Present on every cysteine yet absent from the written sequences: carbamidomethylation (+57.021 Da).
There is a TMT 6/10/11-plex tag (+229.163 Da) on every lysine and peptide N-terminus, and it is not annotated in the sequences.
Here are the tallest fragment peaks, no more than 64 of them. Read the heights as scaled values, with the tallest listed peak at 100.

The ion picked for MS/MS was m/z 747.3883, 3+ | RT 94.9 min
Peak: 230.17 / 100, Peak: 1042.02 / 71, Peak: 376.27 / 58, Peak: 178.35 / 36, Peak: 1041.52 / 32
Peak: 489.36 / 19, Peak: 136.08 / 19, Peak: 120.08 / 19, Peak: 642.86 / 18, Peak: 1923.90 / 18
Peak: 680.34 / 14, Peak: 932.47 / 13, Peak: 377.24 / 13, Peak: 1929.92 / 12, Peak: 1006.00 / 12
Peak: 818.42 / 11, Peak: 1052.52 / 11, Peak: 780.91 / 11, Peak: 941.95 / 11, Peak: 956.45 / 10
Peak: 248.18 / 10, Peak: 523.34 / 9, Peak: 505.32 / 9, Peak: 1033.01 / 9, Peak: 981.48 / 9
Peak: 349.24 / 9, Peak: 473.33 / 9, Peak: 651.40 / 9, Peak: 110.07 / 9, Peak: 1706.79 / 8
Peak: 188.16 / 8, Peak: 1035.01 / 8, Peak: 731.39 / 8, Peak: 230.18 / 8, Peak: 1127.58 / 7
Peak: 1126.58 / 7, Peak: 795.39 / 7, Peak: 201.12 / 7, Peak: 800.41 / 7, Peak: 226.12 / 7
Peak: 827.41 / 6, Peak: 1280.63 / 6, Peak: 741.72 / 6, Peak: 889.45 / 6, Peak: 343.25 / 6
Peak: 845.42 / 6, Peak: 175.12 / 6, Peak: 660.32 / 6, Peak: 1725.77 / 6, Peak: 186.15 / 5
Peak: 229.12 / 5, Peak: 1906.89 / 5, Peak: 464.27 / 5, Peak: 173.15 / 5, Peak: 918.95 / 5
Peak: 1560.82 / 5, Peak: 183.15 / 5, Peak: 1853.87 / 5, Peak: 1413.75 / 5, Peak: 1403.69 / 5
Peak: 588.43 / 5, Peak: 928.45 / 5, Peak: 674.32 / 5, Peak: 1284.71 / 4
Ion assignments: 376.27 is y1 | 523.34 is y2 | 651.40 is y3 | 1284.71 is y8 | 642.86 is y8 2+ | 1413.75 is y9 | 1560.82 is y10 | 780.91 is y10 2+ | 932.47 is y13 2+ | 377.24 is b1 | 464.27 is b2 | 680.34 is b4 | 827.41 is b5 | 956.45 is b6 | 349.24 is a1 | 928.45 is a6 | 741.72 is precursor-NH3 3+ | 120.08 is F immonium | 230.17 is cleaved tag
Suggested sequence: FSSEFELQQLEQFK, carrying a sodium ion in place of a proton (+21.982 Da) at an undetermined site
Match confidence: very likely
Neutral mass: 2239.143 Da

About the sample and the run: Organisms in this study: Homo sapiens and Mus musculus. Conditions of this sample: material: patient-derived xenograft tumor; clinical group: ER-positive breast cancer; fraction: 05. Peptides were produced with trypsin as the protease. Acquired on LTQ Orbitrap with HCD.